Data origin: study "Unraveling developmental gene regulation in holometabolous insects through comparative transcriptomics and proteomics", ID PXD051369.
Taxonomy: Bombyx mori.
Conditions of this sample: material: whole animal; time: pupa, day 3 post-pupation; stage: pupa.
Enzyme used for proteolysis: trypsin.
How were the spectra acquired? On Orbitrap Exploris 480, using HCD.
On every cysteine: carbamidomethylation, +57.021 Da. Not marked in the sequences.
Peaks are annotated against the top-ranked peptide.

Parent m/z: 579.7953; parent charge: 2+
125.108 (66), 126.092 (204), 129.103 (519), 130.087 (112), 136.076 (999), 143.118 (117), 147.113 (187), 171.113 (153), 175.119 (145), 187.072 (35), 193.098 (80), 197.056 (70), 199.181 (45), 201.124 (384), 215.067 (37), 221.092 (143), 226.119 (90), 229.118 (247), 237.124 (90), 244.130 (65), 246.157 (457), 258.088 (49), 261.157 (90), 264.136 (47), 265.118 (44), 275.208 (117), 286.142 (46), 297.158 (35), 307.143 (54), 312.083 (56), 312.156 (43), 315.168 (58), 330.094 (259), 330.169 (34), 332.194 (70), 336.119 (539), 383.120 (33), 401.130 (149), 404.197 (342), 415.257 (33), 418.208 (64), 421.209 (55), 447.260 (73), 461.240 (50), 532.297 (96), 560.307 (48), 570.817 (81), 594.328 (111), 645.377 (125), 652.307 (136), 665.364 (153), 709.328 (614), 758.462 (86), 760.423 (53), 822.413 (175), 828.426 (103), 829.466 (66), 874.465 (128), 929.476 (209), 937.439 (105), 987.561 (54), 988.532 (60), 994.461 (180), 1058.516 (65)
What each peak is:
129.103	y1-H2O
130.087	y1-NH3
147.113	y1
187.072	a2
197.056	b2-H2O
215.067	b2
307.143	y2
312.083	b3-H2O
330.094	b3
383.120	b4-H2O
401.130	b4
404.197	y3
415.257	y7++
532.297	y4
645.377	y5
758.462	y6
994.461	b9-H2O
Putative IDs:
#1 (+42.01)-DGDALLKPCK | 99%
Mass error: +0.9 ppm | Share of listed intensity explained: 26% | Backbone bonds with an ion: 8 of 9
Probably co-isolated: YGDLGAYGDAR (2+), giving y1 175.119, b2 221.092, y2 246.157, b3 336.119, y4 418.208, y6 652.307, y7 709.328, y8 822.413, y9 937.439